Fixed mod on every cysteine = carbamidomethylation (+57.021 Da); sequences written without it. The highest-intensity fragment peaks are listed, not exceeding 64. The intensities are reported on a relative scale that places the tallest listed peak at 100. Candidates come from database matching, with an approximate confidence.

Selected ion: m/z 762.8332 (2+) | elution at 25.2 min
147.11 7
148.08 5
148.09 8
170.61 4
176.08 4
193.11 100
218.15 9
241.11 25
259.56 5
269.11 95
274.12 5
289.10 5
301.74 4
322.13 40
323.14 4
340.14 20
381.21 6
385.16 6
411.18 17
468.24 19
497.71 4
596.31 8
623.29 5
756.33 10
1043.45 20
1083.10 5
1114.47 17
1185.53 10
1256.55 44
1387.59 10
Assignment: HMAAASAECQSYAK (99%)
Chemical formula: C62H97N19O22S2; Intensity explained: 72%; Protein: Ribosome-binding protein 1 (RRBP1, F7D6P8); Position in protein: 1229-1242; Organism: Equus caballus; Measured neutral mass: 1523.652 Da; Stretches of unproven order: S6-E8
Identified fragments:
- 147.11: y1+
- 218.15: y2+
- 381.21: y3+
- 468.24: y4+
- 596.31: y5+
- 756.33: y6+
- 1043.45: y9+
- 1114.47: y10+
- 1185.53: y11+
- 1256.55: y12+
- 1387.59: y13+
- 269.11: b2+
- 340.14: b3+
- 411.18: b4+
- 385.16: b8++
- 322.13: b3-H2O+
- 241.11: a2+
- 274.12: int(MAA)
- 289.10: int(CQ)

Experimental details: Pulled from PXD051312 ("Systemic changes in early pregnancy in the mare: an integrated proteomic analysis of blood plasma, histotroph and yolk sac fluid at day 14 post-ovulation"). Source species: Equus caballus. The sample was digested using trypsin. Spectra were acquired by HCD fragmentation.